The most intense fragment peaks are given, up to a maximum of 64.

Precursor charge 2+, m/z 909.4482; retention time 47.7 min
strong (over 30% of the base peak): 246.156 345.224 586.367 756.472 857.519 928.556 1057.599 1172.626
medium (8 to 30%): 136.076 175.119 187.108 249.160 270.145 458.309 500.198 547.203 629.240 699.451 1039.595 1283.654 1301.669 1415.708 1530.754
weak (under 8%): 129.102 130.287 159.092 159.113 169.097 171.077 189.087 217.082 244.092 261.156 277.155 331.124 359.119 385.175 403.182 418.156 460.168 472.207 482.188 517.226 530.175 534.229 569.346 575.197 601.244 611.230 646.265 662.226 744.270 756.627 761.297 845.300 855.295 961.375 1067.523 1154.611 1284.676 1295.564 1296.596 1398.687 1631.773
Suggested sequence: VSTDNEDEATGLQIVAR (confident)
PTMs: none
Molecular formula: C74H124N22O31
Error: +0.9 ppm
Cleavages seen: 14 of 16
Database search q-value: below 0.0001
From protein: Chaperonin GroEL (groEL, A0ABY0TZC6)
Location: 429-445
Neutral mass: 1816.882 Da
Peaks accounted for: a2 = 159.113, b2-H2O = 169.097, internal ST-H2O = 171.077, y1 = 175.119, b2 = 187.108, internal ST = 189.087, internal TD = 217.082, internal NE = 244.092, y2 = 246.156, b3-H2O = 270.145, internal TDN = 331.124, y3 = 345.224, internal DNE = 359.119, b4-H2O = 385.175, b4 = 403.182, internal STDN = 418.156, y4 = 458.309, internal TDNE = 460.168, b5-NH3 = 500.198, b5 = 517.226, y5-NH3 = 569.346, y5 = 586.367, b6-NH3 = 629.240, b6 = 646.265, y6 = 699.451, b7-NH3 = 744.270, y7 = 756.472, b7 = 761.297, y8 = 857.519, y9 = 928.556, b9 = 961.375, y10-H2O = 1039.595, y10 = 1057.599, y11-H2O = 1154.611, y11 = 1172.626, y12-H2O = 1283.654, y12 = 1301.669, y13-NH3 = 1398.687, y13 = 1415.708, y15 = 1631.773

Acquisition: Sample from Maribacter sp. MAR_2009_72. Proteolysis was carried out with trypsin. Note that the data were acquired on Q Exactive HF with HCD fragmentation.